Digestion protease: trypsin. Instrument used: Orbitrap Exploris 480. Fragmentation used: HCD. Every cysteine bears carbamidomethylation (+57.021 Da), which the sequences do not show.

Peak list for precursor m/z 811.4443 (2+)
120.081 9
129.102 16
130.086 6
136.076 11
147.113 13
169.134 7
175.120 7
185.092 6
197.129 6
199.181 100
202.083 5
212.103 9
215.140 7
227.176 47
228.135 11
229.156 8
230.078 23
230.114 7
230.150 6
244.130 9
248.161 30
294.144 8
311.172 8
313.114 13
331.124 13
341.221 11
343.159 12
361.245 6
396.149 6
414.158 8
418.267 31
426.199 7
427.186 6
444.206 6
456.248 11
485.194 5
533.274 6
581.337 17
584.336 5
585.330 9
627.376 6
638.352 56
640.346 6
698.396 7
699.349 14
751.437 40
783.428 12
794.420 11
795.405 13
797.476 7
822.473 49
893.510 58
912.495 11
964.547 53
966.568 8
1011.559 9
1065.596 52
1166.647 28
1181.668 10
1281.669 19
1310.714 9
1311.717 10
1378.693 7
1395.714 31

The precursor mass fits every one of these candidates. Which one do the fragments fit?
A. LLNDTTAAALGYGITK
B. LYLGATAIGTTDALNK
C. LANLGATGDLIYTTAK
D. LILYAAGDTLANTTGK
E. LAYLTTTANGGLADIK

Answer: A

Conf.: secure, 99%
Peak assignments: 129.102 is y1-H2O; 130.086 is y1-NH3; 136.076 is imm Y; 147.113 is y1; 197.129 is int. IT-H2O; 199.181 is a2; 202.083 is int. ND-CO; 215.140 is int. IT; 227.176 is b2; 228.135 is int. LN; 230.078 is int. ND; 230.150 is y2-H2O; 244.130 is int. TAA; 248.161 is y2; 313.114 is int. NDT-H2O; 331.124 is int. NDT; 341.221 is b3; 343.159 is int. LND; 361.245 is y3; 418.267 is y4; 444.206 is int. LNDT; 456.248 is b4; 638.352 is y6; 751.437 is y7; 822.473 is y8; 893.510 is y9; 964.547 is y10; 1065.596 is y11; 1166.647 is y12; 1281.669 is y13; 1378.693 is y14-NH3; 1395.714 is y14